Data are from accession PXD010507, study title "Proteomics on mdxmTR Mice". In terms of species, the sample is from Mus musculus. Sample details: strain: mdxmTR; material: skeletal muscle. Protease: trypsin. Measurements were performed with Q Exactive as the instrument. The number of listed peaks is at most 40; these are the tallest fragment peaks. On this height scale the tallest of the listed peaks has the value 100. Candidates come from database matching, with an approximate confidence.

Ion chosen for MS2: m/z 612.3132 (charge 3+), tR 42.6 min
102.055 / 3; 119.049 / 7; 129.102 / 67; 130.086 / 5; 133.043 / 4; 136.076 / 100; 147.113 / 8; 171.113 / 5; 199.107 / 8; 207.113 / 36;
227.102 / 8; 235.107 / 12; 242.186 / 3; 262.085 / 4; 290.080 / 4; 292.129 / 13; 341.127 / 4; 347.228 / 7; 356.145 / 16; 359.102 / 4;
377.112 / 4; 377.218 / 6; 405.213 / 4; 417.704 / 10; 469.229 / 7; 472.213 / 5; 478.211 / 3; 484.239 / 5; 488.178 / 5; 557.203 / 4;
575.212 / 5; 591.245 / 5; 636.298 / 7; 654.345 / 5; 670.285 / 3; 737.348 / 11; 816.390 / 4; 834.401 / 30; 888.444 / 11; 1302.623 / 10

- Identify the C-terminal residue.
  It is lysine (K).

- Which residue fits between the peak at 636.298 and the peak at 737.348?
  Gap: 101.050 | Match: threonine (T) | Residue mass: 101.048

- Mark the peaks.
  102.055 (imm E); 129.102 (y1-H2O); 130.086 (y1-NH3); 133.043 (imm C(cam)); 136.076 (imm Y); 147.113 (y1); 171.113 (internal GL); 199.107 (internal PT); 207.113 (a2); 227.102 (internal PE); 235.107 (b2); 242.186 (y2-H2O); 262.085 (internal TC[Carbamidomethyl]); 290.080 (internal C[Carbamidomethyl]E); 292.129 (b3); 347.228 (y3); 356.145 (internal PEE); 359.102 (internal C[Carbamidomethyl]ES-H2O); 377.112 (internal C[Carbamidomethyl]ES); 377.218 (a4); 405.213 (b4); 417.704 (y7²⁺); 469.229 (internal PEEL); 484.239 (internal KPEE); 488.178 (internal PTC[Carbamidomethyl]E); 575.212 (internal PTC[Carbamidomethyl]ES); 636.298 (y5); 737.348 (y6); 816.390 (y7-H2O); 834.401 (y7); 888.444 (b8); 1302.623 (y11)

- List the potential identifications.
  YAGLKPEELPTC[Carbamidomethyl]ESLK (prob. 99%)

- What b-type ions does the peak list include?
  b2, b3, b4 and b8.

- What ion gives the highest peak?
  Ion: imm Y. m/z: 136.076. Corresponds to the immonium ion of tyrosine.

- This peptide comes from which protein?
  Phosphoglycerate mutase 2 (Pgam2, O70250), residues 142 to 157.

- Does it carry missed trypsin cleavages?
  Missed cleavages: none.